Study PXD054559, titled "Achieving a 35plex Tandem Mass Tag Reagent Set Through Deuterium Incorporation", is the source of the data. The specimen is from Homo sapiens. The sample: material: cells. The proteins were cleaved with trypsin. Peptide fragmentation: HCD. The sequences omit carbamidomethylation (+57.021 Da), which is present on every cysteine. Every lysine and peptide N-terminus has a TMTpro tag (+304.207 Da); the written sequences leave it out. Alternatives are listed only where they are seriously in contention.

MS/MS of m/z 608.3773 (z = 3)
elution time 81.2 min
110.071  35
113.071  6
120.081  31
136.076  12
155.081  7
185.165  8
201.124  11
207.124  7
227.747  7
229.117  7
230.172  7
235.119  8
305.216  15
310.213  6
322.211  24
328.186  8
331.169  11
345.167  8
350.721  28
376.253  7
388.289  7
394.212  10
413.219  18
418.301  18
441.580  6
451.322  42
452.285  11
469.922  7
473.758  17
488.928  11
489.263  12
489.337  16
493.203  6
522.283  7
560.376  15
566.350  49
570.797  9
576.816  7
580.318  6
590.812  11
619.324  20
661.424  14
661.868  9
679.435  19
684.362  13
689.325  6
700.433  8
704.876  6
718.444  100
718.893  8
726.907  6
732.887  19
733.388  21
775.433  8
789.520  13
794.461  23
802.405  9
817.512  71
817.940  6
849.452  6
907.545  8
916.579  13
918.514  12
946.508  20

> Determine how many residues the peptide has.
The peptide has 12 residues.

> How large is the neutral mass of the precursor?
1822.110 Da, obtained as 3 × (m/z − 1.00728).

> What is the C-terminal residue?
It is lysine (K).

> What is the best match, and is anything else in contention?
- IAATGVVLDLDK	99%

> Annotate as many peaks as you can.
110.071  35 none
113.071  6 none
120.081  31 none
136.076  12 none
155.081  7 none
185.165  8 none
201.124  11 int(LD-CO)
207.124  7 none
227.747  7 none
229.117  7 int(LD)
230.172  7 none
235.119  8 none
305.216  15 whole tag
310.213  6 none
322.211  24 none
328.186  8 int(VLD)
331.169  11 none
345.167  8 none
350.721  28 none
376.253  7 none
388.289  7 none
394.212  10 none
413.219  18 none
418.301  18 b1
441.580  6 none
451.322  42 y1
452.285  11 none
469.922  7 none
473.758  17 none
488.928  11 none
489.263  12 none
489.337  16 b2
493.203  6 none
522.283  7 none
560.376  15 b3
566.350  49 y2
570.797  9 none
576.816  7 none
580.318  6 none
590.812  11 none
619.324  20 none
661.424  14 b4
661.868  9 none
679.435  19 y3
684.362  13 none
689.325  6 none
700.433  8 b5-H2O
704.876  6 none
718.444  100 b5
718.893  8 none
726.907  6 none
732.887  19 none
733.388  21 none
775.433  8 none
789.520  13 a6
794.461  23 y4
802.405  9 none
817.512  71 b6
817.940  6 none
849.452  6 none
907.545  8 y5
916.579  13 b7
918.514  12 none
946.508  20 none

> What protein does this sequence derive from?
Ribosome biogenesis protein BMS1 homolog (BMS1, Q14692), residues 1008 to 1019.